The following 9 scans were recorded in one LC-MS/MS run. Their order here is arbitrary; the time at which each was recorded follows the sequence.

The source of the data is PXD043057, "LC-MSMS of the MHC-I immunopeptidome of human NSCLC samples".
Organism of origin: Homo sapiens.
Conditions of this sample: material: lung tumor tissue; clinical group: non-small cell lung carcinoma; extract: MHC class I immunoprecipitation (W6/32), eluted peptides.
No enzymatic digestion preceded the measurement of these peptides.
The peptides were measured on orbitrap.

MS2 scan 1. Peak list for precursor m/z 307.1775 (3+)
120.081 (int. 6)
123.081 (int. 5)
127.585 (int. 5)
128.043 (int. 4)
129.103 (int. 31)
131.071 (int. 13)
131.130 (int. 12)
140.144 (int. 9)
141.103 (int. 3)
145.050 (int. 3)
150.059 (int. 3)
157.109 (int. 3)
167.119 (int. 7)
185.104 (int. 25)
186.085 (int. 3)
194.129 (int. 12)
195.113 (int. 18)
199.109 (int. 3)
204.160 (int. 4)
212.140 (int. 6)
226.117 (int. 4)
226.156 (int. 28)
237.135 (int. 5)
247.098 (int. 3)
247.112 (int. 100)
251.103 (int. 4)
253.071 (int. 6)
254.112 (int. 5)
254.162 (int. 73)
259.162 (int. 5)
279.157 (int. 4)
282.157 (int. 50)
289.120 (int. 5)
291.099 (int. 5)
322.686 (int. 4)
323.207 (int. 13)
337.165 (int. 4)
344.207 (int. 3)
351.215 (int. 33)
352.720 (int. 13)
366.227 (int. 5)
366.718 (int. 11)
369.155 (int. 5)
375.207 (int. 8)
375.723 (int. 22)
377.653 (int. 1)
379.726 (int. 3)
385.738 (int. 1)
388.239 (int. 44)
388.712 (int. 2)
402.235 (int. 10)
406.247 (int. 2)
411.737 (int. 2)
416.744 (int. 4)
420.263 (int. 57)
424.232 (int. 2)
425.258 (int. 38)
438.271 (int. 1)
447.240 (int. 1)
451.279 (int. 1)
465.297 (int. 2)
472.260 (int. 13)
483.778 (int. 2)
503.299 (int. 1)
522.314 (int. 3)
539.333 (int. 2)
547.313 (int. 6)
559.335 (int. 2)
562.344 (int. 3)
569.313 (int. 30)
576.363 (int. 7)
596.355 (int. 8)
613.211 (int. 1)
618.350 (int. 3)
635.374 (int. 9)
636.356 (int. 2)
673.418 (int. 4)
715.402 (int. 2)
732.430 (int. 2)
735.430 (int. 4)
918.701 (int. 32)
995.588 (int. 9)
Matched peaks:
247.112: y2
254.162: b2
420.263: int. PPPK
351.215: b3
569.313: y5
323.207: int. PPK
472.260: y4
375.207: y3
127.585: b2²⁺
237.135: b2-NH3
673.418: b6
150.059: y1
411.737: y7²⁺
385.738: b7²⁺
Possible peptides:
  PRPPPKPM, probability 99%
Eluted at 25.3 min

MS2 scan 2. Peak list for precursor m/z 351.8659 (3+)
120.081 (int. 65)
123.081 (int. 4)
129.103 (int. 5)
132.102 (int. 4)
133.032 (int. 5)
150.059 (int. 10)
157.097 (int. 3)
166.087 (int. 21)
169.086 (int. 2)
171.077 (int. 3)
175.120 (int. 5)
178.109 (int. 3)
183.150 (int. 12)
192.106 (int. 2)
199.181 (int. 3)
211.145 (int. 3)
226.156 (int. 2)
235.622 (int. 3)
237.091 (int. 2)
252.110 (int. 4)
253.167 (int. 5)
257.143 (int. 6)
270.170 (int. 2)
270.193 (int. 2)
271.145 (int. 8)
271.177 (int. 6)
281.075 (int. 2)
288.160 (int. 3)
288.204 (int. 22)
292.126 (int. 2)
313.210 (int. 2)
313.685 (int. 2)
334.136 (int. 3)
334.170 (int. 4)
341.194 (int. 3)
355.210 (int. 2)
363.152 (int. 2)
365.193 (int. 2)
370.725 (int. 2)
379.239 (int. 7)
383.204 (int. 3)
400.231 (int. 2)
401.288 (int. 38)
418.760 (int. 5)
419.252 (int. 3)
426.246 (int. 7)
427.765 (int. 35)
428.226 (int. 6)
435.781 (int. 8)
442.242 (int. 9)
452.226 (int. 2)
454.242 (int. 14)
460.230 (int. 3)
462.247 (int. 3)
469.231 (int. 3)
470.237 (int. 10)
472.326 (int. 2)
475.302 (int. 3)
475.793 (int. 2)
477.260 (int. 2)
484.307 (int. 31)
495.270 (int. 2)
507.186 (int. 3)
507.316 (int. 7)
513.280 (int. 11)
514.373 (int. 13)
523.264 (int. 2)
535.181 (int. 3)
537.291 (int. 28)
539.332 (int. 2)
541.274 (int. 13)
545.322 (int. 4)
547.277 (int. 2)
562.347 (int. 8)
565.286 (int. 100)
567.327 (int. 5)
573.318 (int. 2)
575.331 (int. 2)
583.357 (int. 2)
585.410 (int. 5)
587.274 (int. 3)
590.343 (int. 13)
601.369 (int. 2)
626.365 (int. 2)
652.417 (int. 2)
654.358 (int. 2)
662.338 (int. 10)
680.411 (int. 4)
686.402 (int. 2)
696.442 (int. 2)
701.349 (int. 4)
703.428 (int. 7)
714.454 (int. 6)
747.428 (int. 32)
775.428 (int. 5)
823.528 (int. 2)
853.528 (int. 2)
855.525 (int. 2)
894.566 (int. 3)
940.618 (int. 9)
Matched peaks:
565.286: b5
120.081: Imm-F
747.428: a7
537.291: a5
166.087: y1
662.338: b6
428.226: b4
775.428: b7
341.194: b3
313.685: y5²⁺
400.231: a4
547.277: b5-H2O
626.365: y5
Possible peptides:
  RPSSHPLIF, probability 98%
Likely interfering peptide: SPREALIRL/3 at m/z 352.22, with y1 132.102, y2 288.204, y3 401.288, b4 470.237, y4 514.373, b5 541.274, y5 585.410, b6 654.358, y6 714.454
Eluted at 81.5 min

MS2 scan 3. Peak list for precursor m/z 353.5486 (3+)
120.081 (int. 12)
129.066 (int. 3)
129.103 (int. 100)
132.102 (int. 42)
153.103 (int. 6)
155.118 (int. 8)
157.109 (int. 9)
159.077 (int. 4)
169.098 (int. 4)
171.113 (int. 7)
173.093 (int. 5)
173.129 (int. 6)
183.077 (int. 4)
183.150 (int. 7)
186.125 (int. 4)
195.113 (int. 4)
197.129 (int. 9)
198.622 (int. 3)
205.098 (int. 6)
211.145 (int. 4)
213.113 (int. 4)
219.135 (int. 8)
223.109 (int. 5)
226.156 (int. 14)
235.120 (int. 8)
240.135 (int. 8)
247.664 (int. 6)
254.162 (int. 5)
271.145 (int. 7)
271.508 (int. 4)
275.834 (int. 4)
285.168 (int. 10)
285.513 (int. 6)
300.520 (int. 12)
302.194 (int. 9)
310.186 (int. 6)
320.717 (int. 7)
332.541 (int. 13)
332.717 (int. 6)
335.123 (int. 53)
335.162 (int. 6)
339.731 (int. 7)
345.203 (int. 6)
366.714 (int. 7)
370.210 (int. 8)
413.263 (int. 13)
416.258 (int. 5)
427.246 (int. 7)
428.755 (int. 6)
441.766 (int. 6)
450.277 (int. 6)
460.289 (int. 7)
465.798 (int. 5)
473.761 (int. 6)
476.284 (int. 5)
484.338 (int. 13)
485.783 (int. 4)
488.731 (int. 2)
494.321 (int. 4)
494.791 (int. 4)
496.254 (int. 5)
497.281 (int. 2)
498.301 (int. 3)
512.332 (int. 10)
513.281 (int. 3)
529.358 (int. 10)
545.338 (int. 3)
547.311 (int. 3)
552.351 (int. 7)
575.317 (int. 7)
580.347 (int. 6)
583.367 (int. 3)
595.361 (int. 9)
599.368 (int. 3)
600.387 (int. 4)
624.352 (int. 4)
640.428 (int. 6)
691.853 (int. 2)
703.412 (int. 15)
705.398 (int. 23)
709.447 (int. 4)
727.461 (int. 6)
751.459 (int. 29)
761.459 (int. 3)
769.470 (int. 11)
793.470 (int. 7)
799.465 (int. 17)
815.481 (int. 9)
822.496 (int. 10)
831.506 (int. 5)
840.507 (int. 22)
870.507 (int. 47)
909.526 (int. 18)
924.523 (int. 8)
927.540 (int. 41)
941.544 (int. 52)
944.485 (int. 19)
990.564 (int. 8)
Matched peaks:
132.102: y1
927.540: b8
751.459: b6-H2O
840.507: b7
909.526: b8-H2O
484.338: a4
413.263: b3
769.470: b6
285.168: b2
512.332: b4
822.496: b7-H2O
219.135: y2
320.717: b5²⁺
247.664: b4-H2O²⁺
640.428: b5
494.321: b4-H2O
198.622: b3-NH3²⁺
547.311: y5
Possible peptides:
  RQKVKEASL, probability 99%
Eluted at 22.0 min

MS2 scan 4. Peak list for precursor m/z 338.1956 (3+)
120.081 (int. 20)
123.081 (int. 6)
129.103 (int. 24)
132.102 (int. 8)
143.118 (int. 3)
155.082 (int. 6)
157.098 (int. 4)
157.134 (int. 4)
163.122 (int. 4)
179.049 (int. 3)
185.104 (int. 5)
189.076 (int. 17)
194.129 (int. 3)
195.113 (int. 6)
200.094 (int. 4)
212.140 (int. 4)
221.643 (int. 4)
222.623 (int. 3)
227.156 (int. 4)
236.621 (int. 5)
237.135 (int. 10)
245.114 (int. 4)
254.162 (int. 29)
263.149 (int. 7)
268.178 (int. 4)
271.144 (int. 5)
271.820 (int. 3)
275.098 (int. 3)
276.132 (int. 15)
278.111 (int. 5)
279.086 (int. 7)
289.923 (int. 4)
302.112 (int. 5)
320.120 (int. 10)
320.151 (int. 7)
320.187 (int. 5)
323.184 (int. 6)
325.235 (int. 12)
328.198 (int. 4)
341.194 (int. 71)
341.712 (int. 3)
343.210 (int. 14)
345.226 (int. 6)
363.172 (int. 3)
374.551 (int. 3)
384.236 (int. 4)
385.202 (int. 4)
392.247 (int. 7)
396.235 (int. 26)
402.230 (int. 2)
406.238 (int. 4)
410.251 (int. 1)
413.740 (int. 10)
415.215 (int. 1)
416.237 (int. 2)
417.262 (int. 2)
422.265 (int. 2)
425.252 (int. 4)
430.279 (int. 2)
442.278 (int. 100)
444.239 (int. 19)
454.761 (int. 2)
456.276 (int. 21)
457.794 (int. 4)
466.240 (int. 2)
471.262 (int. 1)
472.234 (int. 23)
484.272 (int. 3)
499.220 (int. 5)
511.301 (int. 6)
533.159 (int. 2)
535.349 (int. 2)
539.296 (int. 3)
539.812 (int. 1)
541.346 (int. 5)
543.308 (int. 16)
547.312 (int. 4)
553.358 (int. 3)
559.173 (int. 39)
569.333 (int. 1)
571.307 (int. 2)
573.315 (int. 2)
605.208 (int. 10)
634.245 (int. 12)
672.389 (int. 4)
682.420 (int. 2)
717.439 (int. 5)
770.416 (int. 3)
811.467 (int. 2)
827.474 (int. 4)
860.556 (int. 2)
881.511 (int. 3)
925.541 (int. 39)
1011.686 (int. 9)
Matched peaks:
442.278: y4
341.194: b3
925.541: y8
472.234: b4
444.239: a4
543.308: a5
323.184: b3-H2O
345.226: y3
236.621: b4²⁺
541.346: y5
221.643: y4²⁺
328.198: y3-NH3
672.389: y6
157.098: a2
425.252: y4-NH3
385.202: int. PRM
406.238: y7-NH3²⁺
484.272: int. PRMV
571.307: b5
811.467: y7-NH3
454.761: y8-NH3²⁺
Possible peptides:
  SPRMVPRAV, probability 99%
Eluted at 42.4 min

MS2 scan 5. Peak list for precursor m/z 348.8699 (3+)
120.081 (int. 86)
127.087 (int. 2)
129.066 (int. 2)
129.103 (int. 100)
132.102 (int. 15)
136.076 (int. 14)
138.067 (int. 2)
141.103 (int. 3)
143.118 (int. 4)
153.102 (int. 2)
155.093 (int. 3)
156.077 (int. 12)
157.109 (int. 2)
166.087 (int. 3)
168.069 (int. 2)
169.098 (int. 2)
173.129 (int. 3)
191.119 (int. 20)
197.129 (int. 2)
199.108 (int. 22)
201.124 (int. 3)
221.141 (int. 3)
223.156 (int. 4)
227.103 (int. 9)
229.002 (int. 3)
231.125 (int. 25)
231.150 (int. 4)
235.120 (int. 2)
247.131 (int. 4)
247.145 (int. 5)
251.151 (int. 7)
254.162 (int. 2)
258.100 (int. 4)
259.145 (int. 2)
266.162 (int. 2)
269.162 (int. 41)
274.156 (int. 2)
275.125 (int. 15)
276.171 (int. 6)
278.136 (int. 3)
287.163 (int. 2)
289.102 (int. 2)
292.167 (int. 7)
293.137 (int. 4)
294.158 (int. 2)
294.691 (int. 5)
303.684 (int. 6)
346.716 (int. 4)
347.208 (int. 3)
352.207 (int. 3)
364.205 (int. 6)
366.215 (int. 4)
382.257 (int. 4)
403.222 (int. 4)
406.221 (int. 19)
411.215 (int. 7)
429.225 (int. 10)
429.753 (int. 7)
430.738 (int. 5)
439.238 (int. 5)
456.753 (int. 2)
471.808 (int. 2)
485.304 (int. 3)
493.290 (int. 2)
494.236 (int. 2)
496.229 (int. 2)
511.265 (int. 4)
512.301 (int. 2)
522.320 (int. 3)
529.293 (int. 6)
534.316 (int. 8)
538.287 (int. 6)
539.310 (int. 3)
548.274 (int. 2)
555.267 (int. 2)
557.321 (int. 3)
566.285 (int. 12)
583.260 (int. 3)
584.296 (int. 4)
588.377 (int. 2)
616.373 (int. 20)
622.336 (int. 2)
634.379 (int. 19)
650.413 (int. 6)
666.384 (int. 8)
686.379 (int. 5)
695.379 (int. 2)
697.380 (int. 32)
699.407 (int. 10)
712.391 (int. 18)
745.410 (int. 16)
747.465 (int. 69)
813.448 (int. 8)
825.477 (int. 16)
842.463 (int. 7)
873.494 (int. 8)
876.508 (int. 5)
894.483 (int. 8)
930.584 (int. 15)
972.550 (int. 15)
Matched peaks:
747.465: y6
269.162: y2
132.102: y1
251.151: y2-H2O
429.753: y7-H2O²⁺
650.413: y5
876.508: y7
366.215: y3
141.103: a2
522.320: y4
169.098: b2
Possible peptides:
  APEPKRPHI, probability 99%
Eluted at 28.7 min

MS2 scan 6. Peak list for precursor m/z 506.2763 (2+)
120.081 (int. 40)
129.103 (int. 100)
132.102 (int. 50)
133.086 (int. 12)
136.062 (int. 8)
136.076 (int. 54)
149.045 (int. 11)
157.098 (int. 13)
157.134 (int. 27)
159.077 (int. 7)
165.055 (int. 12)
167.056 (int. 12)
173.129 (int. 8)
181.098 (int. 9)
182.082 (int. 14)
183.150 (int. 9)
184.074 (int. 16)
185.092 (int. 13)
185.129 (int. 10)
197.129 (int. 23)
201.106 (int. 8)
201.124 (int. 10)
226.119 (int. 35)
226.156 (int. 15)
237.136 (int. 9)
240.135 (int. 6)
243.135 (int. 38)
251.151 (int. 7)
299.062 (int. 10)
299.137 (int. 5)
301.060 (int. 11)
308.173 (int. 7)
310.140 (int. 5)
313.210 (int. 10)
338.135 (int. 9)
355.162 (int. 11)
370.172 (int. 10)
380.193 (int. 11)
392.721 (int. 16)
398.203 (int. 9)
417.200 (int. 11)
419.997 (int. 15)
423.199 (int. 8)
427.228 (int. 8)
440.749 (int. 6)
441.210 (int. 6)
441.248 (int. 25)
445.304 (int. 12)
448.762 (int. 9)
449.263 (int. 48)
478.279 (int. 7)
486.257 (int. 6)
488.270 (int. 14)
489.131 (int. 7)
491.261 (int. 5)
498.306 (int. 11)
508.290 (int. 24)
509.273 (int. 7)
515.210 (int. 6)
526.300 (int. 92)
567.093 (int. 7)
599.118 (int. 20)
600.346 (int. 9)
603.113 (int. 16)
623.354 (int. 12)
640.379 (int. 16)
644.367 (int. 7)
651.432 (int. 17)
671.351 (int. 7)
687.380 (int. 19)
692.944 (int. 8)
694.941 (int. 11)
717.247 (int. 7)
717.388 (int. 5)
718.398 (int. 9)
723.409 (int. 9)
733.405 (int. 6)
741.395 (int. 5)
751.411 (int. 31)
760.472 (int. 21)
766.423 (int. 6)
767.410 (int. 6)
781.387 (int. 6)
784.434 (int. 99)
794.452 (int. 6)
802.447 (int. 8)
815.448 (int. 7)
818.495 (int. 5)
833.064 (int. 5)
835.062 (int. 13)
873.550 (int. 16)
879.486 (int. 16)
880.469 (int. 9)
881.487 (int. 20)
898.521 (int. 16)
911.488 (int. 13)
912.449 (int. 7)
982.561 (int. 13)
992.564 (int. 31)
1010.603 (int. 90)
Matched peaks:
526.300: b5
132.102: y1
243.135: y2-H2O
751.411: b7
508.290: b5-H2O
226.156: b2
623.354: b6
498.306: a5
427.228: b4
509.273: b5-NH3
486.257: y4
733.405: b7-H2O
Possible peptides:
  KPNSVPQEL, probability 99%
Eluted at 48.7 min

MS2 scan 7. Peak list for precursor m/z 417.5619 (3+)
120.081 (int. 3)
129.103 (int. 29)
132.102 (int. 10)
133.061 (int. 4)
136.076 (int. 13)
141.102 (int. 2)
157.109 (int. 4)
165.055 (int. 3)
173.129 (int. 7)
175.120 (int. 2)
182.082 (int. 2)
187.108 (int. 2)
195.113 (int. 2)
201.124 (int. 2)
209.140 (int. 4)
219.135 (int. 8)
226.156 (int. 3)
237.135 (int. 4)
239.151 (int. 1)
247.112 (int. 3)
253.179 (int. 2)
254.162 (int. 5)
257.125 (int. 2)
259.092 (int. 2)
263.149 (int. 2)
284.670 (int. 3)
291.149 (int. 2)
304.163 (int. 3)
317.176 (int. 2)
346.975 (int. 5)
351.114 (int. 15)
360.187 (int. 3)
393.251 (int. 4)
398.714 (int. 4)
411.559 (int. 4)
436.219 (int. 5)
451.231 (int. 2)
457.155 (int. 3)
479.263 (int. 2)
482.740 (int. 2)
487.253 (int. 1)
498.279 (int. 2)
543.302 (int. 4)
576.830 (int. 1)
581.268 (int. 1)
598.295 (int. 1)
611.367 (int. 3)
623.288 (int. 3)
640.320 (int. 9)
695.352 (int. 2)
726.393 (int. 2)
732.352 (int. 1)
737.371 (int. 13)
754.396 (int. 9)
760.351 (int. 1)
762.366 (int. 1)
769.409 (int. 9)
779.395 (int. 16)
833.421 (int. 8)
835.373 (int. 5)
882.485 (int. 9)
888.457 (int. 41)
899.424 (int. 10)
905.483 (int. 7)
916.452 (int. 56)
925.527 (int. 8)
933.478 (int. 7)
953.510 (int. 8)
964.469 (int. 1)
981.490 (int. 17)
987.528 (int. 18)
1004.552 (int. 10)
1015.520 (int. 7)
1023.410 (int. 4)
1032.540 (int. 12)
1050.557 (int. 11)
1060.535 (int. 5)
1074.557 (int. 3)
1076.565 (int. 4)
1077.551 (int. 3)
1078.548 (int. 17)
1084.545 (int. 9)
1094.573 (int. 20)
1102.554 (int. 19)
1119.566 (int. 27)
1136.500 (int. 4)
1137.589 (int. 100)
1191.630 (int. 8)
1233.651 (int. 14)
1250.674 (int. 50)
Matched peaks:
916.452: b7-NH3
1250.674: prec
1094.573: y9
1102.554: b9-NH3
779.395: b6-NH3
1032.540: b8
132.102: y1
1004.552: a8
640.320: b5
219.135: y2
933.478: b7
905.483: a7
1015.520: b8-NH3
254.162: b2
237.135: b2-NH3
1076.565: y9-H2O
398.714: b6²⁺
411.559: prec-H2O³⁺
611.367: y5
623.288: b5-NH3
1077.551: y9-NH3
201.124: y2-H2O
726.393: y6
263.149: b4²⁺
Possible peptides:
  RPDRDRHVSI, probability 99%
Eluted at 26.2 min

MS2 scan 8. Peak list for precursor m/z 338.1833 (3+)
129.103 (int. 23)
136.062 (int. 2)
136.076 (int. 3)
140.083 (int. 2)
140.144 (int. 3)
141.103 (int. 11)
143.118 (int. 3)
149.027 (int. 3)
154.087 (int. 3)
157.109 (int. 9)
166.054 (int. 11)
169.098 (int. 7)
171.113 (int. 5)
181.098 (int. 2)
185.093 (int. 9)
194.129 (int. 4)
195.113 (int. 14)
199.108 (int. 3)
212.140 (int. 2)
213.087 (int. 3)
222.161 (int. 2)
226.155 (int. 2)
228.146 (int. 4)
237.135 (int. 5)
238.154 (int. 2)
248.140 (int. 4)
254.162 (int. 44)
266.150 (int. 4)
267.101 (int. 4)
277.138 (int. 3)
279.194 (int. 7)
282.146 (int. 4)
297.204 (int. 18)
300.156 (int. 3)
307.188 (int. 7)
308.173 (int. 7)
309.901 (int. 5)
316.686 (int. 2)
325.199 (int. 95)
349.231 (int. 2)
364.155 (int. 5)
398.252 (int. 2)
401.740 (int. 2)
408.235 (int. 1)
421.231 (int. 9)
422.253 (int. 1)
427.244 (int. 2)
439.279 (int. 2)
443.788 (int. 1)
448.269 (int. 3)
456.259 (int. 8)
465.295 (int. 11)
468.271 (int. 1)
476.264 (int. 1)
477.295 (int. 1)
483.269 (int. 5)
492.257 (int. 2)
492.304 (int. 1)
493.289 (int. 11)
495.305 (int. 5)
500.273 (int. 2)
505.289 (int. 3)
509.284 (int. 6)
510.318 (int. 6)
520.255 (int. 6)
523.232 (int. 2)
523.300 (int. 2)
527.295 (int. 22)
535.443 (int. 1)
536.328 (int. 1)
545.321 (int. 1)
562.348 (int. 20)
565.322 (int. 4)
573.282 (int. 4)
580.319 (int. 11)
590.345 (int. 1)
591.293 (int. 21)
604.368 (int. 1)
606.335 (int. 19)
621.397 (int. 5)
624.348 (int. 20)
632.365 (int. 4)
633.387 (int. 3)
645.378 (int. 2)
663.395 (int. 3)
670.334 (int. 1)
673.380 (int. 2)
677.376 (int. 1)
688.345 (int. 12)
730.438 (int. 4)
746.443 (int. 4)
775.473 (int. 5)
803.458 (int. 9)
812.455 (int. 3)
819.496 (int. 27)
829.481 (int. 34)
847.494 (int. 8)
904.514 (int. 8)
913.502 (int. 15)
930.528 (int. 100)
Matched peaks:
325.199: b3
254.162: b2
829.481: b8-H2O
819.496: a8
527.295: y5-CH4SO
591.293: y5
624.348: y6-CH4SO
297.204: a3
688.345: y6
465.295: a5
493.289: b5
166.054: y1
847.494: b8
456.259: y4-CH4SO
307.188: b3-H2O
308.173: b3-NH3
520.255: y4
237.135: b2-NH3
364.155: y3
746.443: b7
267.101: y2
266.150: int. PAP
632.365: b6-NH3
573.282: y5-H2O
300.156: y3-CH4SO
316.686: b6-NH3²⁺
523.300: int. PARPT
670.334: y6-H2O
422.253: b4
590.345: int. PAPARP
476.264: b5-NH3
Possible peptides:
  RPAPARPTM(ox), probability 99%
Eluted at 13.8 min

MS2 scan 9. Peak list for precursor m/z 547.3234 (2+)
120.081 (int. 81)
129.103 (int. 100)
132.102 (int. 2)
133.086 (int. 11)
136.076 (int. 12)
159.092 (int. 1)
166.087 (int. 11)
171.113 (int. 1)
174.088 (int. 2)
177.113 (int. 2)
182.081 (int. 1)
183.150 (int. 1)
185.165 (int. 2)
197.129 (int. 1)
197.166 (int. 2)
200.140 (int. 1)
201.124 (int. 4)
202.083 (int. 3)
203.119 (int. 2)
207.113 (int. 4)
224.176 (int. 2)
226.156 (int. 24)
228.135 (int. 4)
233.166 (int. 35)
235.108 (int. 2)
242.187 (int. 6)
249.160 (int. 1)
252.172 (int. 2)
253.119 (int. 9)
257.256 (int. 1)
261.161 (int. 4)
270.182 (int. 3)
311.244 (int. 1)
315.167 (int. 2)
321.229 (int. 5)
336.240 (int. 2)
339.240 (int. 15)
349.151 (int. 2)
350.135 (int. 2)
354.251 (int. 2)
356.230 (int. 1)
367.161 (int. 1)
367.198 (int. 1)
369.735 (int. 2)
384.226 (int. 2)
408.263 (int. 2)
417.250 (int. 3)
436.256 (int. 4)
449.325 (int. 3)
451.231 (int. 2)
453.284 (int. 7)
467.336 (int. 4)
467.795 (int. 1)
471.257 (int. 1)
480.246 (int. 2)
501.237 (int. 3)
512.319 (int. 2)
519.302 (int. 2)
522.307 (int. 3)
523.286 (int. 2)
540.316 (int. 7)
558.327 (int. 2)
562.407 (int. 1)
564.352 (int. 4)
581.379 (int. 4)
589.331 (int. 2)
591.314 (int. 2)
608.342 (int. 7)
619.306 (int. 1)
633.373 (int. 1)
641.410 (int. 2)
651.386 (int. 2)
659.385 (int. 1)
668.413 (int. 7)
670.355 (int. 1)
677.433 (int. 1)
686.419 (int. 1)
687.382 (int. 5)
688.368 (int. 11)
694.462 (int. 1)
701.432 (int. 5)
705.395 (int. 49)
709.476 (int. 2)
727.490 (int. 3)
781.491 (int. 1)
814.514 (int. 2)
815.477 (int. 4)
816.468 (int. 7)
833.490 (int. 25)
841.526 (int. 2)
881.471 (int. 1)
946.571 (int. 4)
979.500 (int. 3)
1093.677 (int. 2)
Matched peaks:
120.081: Imm-F
705.395: y6
233.166: a2
833.490: y7
226.156: int. KP
339.240: int. LKP
166.087: y1
688.368: y6-NH3
253.119: y2
816.468: y7-NH3
540.316: int. PKINS
608.342: y5
453.284: int. PKIN
242.187: int. LK
687.382: y6-H2O
467.336: int. LKPK
815.477: y7-H2O
261.161: b2
946.571: y8
228.135: int. IN
202.083: int. NS
417.250: y7²⁺
727.490: b6
480.246: y4
709.476: b6-H2O
315.167: int. INS
591.314: y5-NH3
174.088: int. NS-CO
349.151: y3-H2O
235.108: y2-H2O
354.251: int. KPK
841.526: b7
350.135: y3-NH3
367.161: y3
200.140: int. IN-CO
356.230: int. KIN
Possible peptides:
  FLKPKINSF, probability 99%
Eluted at 74.5 min